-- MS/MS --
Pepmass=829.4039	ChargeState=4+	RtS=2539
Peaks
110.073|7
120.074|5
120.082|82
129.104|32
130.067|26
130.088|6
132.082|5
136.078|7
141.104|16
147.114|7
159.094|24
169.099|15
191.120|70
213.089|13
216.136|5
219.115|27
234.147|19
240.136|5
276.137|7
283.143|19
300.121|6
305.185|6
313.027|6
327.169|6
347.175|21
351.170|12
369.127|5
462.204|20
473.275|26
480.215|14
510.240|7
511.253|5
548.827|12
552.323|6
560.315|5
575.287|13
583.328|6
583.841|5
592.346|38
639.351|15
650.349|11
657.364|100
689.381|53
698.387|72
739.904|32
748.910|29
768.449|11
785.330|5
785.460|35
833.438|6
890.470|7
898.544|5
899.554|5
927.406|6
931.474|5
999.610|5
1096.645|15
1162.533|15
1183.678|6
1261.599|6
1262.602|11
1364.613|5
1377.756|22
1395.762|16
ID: FQYVETHGEVC(+57.02)PANWTPDSPTIKPSPAASK (confidence 90%)
Error: +4.6 ppm
Matched intensity: 70%
Bonds covered: 13 of 29
Species: Homo sapiens
Residues the ladder does not order: F1-Q2, Y3-W15, P17-D18, P20-T21, P26-A27
Annotation: 110.073 [immonium H]; 120.082 [immonium F]; 129.104 [y1-H2O]; 130.088 [y1-NH3]; 136.078 [immonium Y]; 141.104 [internal-PA-CO]; 147.114 [y1]; 159.094 [immonium W]; 169.099 [internal-PA]; 213.089 [internal-PD]; 216.136 [y2-H2O]; 234.147 [y2]; 240.136 [internal-PAA]; 276.137 [b2]; 283.143 [internal-PAN]; 300.121 [internal-PDS]; 305.185 [y3]; 327.169 [internal-SPAA]; 473.275 [y5]; 511.253 [internal-PSPAAS]; 548.827 [y11(2+)]; 560.315 [y6]; 592.346 [y12(2+)]; 639.351 [y7-H2O]; 657.364 [y7]; 689.381 [y14-H2O(2+)]; 698.387 [y14(2+)]; 739.904 [y15-H2O(2+)]; 748.910 [y15(2+)]; 785.460 [y8]; 833.438 [y16-NH3(2+)]; 898.544 [y9]; 899.554 [y9 13C]; 1096.645 [y11]; 1183.678 [y12]; 1377.756 [y14-H2O]; 1395.762 [y14]

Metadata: The sample comes from Homo sapiens. Fragmentation method: HCD.